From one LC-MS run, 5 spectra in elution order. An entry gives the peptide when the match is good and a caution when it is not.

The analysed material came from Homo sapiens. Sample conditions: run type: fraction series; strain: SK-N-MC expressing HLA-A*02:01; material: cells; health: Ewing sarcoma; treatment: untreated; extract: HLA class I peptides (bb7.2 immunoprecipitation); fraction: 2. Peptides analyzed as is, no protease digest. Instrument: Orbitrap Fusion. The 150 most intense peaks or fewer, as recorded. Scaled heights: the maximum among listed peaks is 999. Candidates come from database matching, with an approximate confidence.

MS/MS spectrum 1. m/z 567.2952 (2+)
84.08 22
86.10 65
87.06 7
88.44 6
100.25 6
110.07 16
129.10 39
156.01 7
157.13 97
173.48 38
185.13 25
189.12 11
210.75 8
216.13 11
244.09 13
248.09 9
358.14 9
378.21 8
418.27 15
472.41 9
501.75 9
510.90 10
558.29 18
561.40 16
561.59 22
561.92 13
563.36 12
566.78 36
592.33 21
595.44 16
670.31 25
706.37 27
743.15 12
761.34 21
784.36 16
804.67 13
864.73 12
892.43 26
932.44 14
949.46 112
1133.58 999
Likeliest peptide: ALGGENSSKTGL
Probability: 98%
Precursor error: +3.0 ppm | Bonds covered: 7 of 11
Annotation: y2 = 189.12; y4 = 418.27; y6 = 592.33; y7 = 706.37; y9 = 892.43; y10 = 949.46; b2 = 185.13; b11²⁺ = 501.75; y10-NH3 = 932.44; a2 = 157.13; p-H2O²⁺ = 558.29; p = 1133.58; internal GGE = 244.09; internal GGEN = 358.14; immonium K-NH3 = 84.08; immonium L/I = 86.10; immonium N = 87.06

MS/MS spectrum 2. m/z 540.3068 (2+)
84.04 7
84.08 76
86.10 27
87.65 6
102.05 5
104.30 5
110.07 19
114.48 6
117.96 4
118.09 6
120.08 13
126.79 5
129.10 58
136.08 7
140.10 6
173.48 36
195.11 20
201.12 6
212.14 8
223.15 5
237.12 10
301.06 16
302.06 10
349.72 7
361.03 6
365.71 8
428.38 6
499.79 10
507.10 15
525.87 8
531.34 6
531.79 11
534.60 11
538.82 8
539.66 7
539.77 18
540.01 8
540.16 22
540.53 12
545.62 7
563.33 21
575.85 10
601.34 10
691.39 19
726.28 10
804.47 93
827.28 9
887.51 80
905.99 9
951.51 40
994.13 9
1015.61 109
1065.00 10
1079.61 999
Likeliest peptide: none found

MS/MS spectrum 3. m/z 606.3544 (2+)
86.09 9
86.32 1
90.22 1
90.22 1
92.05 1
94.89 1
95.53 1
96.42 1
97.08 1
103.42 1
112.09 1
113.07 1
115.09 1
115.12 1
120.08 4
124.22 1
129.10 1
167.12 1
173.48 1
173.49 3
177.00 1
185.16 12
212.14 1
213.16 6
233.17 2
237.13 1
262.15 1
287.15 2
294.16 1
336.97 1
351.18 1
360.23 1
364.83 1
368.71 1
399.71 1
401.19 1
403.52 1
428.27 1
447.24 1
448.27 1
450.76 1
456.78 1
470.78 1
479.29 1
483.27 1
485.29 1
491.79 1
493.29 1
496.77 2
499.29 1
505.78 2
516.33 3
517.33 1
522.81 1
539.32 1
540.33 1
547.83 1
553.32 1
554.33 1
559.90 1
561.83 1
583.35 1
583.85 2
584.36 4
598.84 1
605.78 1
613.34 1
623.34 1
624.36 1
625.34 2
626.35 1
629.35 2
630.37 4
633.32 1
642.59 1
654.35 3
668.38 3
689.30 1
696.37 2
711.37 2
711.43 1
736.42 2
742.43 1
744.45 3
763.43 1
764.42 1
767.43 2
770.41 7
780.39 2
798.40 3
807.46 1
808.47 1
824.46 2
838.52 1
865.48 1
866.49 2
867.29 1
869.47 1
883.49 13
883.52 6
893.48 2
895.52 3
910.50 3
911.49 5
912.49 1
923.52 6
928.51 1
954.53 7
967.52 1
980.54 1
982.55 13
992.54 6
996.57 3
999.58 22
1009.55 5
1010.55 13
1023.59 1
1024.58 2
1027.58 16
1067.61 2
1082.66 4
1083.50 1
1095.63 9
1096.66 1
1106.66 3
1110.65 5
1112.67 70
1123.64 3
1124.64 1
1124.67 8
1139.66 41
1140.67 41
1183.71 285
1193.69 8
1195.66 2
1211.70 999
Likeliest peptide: unidentified

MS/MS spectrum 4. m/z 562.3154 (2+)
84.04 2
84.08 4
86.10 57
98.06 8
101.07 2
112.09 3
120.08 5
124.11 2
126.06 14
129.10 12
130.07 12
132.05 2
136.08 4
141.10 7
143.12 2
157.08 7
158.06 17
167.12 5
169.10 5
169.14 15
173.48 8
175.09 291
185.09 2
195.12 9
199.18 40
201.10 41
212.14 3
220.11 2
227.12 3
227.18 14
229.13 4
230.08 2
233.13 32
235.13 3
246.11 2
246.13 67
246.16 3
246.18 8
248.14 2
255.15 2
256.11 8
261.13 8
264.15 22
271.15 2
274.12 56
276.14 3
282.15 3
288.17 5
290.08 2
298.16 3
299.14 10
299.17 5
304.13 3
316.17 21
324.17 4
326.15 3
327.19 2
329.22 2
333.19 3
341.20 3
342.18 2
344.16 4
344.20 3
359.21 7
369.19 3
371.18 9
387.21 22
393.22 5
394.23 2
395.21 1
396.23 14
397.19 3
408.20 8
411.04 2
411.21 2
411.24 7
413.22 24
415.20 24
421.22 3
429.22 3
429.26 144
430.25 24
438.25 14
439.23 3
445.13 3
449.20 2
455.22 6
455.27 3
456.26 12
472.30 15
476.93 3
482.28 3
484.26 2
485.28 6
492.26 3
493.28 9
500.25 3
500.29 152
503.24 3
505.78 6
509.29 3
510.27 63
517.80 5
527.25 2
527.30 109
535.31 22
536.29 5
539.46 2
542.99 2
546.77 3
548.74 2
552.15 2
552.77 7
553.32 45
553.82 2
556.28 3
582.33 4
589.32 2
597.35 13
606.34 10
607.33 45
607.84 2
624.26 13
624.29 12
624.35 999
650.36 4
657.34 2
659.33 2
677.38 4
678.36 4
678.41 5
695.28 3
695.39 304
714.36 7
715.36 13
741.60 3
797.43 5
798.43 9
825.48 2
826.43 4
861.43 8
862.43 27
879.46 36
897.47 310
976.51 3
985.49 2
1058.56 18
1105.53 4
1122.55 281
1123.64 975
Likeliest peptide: RTELPASRPP
Probability: 75%
Runners-up: anything else, 25%
Annotation: y4 = 456.26; y5 = 527.30; y5²⁺ = 264.15; y6 = 624.35; b3 = 387.21; b4 = 500.29; b5 = 597.35; b5²⁺ = 299.17; y1-H2O = 98.06; y2-H2O = 195.12; y4-H2O = 438.25; y4-NH3 = 439.23; y5-H2O = 509.29; y5-NH3 = 510.27; y5-H2O²⁺ = 255.15; y6-H2O = 606.34; y6-NH3 = 607.33; b3-H2O = 369.19; b4-H2O = 482.28; a3 = 359.21; p-H2O²⁺ = 553.32; p = 1123.64; internal SRP = 341.20; immonium E-H2O = 84.04; immonium L/I = 86.10; immonium R-NH3 = 112.09; p-H2O²⁺ M+1 = 553.82

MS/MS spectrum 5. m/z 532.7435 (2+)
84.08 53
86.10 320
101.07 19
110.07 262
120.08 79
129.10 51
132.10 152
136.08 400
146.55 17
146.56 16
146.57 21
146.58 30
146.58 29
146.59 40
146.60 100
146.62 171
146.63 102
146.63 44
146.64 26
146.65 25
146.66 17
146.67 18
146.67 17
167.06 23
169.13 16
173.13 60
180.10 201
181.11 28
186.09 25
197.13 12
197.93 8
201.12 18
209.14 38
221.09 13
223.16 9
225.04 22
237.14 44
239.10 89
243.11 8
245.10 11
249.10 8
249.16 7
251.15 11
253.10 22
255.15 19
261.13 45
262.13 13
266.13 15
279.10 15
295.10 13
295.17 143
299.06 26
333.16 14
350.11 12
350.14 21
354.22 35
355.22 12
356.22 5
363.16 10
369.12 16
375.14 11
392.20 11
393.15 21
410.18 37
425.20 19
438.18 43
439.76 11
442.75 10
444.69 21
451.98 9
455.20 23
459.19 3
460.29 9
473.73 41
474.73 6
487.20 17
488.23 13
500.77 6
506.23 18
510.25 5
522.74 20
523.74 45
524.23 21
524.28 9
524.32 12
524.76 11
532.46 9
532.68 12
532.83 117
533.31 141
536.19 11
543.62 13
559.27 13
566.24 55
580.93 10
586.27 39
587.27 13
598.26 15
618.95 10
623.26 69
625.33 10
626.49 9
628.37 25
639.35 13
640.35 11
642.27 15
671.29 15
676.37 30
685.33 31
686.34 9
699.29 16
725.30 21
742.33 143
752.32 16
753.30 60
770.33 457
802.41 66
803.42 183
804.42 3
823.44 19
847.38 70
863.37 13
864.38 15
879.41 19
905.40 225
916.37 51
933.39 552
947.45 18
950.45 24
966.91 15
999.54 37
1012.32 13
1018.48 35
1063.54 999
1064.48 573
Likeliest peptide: ANDHQGFYL
Probability: 95%
Precursor error: +0.1 ppm | Bonds covered: 6 of 8
Annotation: y1 = 132.10; y2 = 295.17; y7 = 879.41; b2 = 186.09; b4 = 438.18; b5 = 566.24; b6 = 623.26; b7 = 770.33; b8 = 933.39; y8-H2O²⁺ = 488.23; b7-H2O = 752.32; b7-NH3 = 753.30; b8-NH3 = 916.37; a4 = 410.18; a7 = 742.33; a8 = 905.40; p-H2O²⁺ = 523.74; p-NH3²⁺ = 524.23; p = 1064.48; internal QGF = 333.16; immonium L/I = 86.10; immonium Q = 101.07; immonium H = 110.07; immonium F = 120.08; immonium Y = 136.08
Probably co-isolated: LM[Oxidation]YDAVHVV, charge 2, m/z 531.77; its peaks: b2 = 261.13; y3 = 354.22; y5 = 524.32; y6 = 639.35; y7 = 802.41